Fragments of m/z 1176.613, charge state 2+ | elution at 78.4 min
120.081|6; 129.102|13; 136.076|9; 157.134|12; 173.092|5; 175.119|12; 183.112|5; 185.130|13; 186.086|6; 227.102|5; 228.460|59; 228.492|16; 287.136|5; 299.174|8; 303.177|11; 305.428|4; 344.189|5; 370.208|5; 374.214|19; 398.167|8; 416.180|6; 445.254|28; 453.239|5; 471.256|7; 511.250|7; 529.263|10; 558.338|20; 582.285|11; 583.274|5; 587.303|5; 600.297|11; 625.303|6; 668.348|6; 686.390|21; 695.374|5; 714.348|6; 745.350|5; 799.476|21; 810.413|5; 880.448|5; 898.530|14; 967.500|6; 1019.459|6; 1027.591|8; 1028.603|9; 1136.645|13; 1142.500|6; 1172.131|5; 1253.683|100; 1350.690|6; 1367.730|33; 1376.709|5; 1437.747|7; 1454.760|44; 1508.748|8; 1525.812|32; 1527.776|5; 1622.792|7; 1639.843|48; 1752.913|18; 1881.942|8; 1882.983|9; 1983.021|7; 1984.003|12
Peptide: AIGQTELNASNPEEVLQLAAQR
Estimated confidence: 0.99
Modified residues: none | Formula: C99H166N30O36 | Bond coverage: 18 of 21 | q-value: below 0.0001 | Order not shown by the fragments: A1-I2, G3-Q4, P12-E13
What each peak is:
| m/z | ion |
|---|---|
| 157.134 | a2 |
| 175.119 | y1 |
| 185.130 | b2 |
| 186.086 | int. GQ |
| 227.102 | int. PE |
| 287.136 | int. GQT |
| 303.177 | y2 |
| 370.208 | b4 |
| 374.214 | y3 |
| 416.180 | int. GQTE |
| 445.254 | y4 |
| 453.239 | b5-H2O |
| 471.256 | b5 |
| 558.338 | y5 |
| 582.285 | b6-H2O |
| 583.274 | b6-NH3 |
| 600.297 | b6 |
| 686.390 | y6 |
| 695.374 | b7-H2O |
| 799.476 | y7 |
| 810.413 | b8-NH3 |
| 880.448 | b9-H2O |
| 898.530 | y8 |
| 967.500 | b10-H2O |
| 1027.591 | y9 |
| 1028.603 | y9+i |
| 1253.683 | y11 |
| 1350.690 | y12-NH3 |
| 1367.730 | y12 |
| 1437.747 | y13-NH3 |
| 1454.760 | y13 |
| 1508.748 | y14-NH3 |
| 1525.812 | y14 |
| 1622.792 | y15-NH3 |
| 1639.843 | y15 |
| 1752.913 | y16 |
| 1881.942 | y17 |
| 1983.021 | y18 |

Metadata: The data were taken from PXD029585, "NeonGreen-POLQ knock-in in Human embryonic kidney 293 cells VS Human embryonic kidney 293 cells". Species: Homo sapiens. Sample details: strain: HEK-293T; material: nuclear extract; extract: mNeonGreen-Trap immunoprecipitation. The protein sample was treated with trypsin for digestion. Which instrument and fragmentation? Orbitrap Exploris 480 and HCD.